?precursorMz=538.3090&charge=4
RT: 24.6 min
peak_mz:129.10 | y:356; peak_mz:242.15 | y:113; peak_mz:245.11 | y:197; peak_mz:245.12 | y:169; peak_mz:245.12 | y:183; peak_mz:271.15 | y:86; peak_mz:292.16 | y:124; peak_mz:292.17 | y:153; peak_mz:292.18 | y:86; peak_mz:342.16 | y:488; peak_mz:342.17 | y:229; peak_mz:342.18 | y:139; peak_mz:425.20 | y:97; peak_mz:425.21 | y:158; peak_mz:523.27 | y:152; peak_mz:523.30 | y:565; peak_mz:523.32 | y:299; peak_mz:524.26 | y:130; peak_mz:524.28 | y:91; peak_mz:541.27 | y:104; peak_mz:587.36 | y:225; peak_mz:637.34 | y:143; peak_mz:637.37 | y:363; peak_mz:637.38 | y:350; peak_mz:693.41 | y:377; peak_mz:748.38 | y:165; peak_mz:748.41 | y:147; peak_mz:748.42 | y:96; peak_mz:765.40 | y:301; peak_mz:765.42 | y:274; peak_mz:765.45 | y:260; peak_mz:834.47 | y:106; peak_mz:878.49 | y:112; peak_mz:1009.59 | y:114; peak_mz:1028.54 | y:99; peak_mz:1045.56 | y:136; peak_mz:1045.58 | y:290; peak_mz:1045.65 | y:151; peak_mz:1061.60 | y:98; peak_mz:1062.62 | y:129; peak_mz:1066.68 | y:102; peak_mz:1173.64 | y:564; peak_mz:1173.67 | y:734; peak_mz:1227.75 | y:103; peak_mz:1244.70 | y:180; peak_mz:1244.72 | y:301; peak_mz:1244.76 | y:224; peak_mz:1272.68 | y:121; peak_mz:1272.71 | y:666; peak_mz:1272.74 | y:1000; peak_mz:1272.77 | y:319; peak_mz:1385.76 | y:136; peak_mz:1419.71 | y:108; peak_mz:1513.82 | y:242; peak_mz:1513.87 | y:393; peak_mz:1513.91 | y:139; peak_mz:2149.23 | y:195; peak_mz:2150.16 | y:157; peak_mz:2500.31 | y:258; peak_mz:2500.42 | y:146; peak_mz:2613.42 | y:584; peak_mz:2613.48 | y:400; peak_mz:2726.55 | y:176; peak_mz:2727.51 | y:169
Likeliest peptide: NKRLRYVDQVLQLVYKD
Assignment confidence: probable, 90%
Formula: C97H160N28O27
Precursor error: +2.8 ppm
Share of listed intensity explained: 32%
Backbone bonds with an ion: 7 of 16
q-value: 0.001
Source protein: Cation-independent mannose-6-phosphate receptor (IGF2R, P11717)
Protein positions: 1578-1594
Taxon: Homo sapiens
Neutral mass: 2149.207 Da
Order taken from the database: N1-D8, Y15-D17
Annotation:
peak_mz:129.10 | y:356 | label:?; peak_mz:242.15 | y:113 | label:?; peak_mz:245.11 | y:197 | label:?; peak_mz:245.12 | y:169 | label:y2-NH3; peak_mz:245.12 | y:183 | label:?; peak_mz:271.15 | y:86 | label:?; peak_mz:292.16 | y:124 | label:?; peak_mz:292.17 | y:153 | label:?; peak_mz:292.18 | y:86 | label:?; peak_mz:342.16 | y:488 | label:?; peak_mz:342.17 | y:229 | label:?; peak_mz:342.18 | y:139 | label:?; peak_mz:425.20 | y:97 | label:y3; peak_mz:425.21 | y:158 | label:?; peak_mz:523.27 | y:152 | label:?; peak_mz:523.30 | y:565 | label:b8++; peak_mz:523.32 | y:299 | label:?; peak_mz:524.26 | y:130 | label:?; peak_mz:524.28 | y:91 | label:y4; peak_mz:541.27 | y:104 | label:?; peak_mz:587.36 | y:225 | label:?; peak_mz:637.34 | y:143 | label:?; peak_mz:637.37 | y:363 | label:y5; peak_mz:637.38 | y:350 | label:?; peak_mz:693.41 | y:377 | label:b11++; peak_mz:748.38 | y:165 | label:y6-NH3; peak_mz:748.41 | y:147 | label:?; peak_mz:748.42 | y:96 | label:b12-H2O++; peak_mz:765.40 | y:301 | label:y6; peak_mz:765.42 | y:274 | label:?; peak_mz:765.45 | y:260 | label:?; peak_mz:834.47 | y:106 | label:?; peak_mz:878.49 | y:112 | label:y7; peak_mz:1009.59 | y:114 | label:y16-H2O++; peak_mz:1028.54 | y:99 | label:b8-NH3; peak_mz:1045.56 | y:136 | label:?; peak_mz:1045.58 | y:290 | label:b8; peak_mz:1045.65 | y:151 | label:?; peak_mz:1061.60 | y:98 | label:?; peak_mz:1062.62 | y:129 | label:?; peak_mz:1066.68 | y:102 | label:?; peak_mz:1173.64 | y:564 | label:b9; peak_mz:1173.67 | y:734 | label:?; peak_mz:1227.75 | y:103 | label:?; peak_mz:1244.70 | y:180 | label:?; peak_mz:1244.72 | y:301 | label:a10; peak_mz:1244.76 | y:224 | label:?; peak_mz:1272.68 | y:121 | label:?; peak_mz:1272.71 | y:666 | label:b10; peak_mz:1272.74 | y:1000 | label:?; peak_mz:1272.77 | y:319 | label:?; peak_mz:1385.76 | y:136 | label:b11; peak_mz:1419.71 | y:108 | label:?; peak_mz:1513.82 | y:242 | label:?; peak_mz:1513.87 | y:393 | label:b12; peak_mz:1513.91 | y:139 | label:?; peak_mz:2149.23 | y:195 | label:?; peak_mz:2150.16 | y:157 | label:?; peak_mz:2500.31 | y:258 | label:?; peak_mz:2500.42 | y:146 | label:?; peak_mz:2613.42 | y:584 | label:?; peak_mz:2613.48 | y:400 | label:?; peak_mz:2726.55 | y:176 | label:?; peak_mz:2727.51 | y:169 | label:?

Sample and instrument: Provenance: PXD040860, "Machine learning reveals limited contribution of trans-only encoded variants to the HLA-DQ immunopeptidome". The specimen is from Homo sapiens. HLA-DQ affinity purification with SPVL3 antibody from cell pellets, acid elution, offline C18 RP-HPLC fractionation at pH 2 (2-min fractions), with iRT peptides added; nanoLC C18 gradient, TripleTOF 5600, positive mode IDA with CID. Sample conditions: run type: fraction series; strain: IHW09090; material: HLA-homozygous B lymphoblastoid cells; medium: RPMI with 15% fetal bovine serum and sodium pyruvate; extract: HLA-DQ-bound peptides (SPVL3 antibody affinity eluate); fraction: RP-HPLC fraction 25. The experiment did not involve protease digestion of the sample. Instrument used: TripleTOF 5600.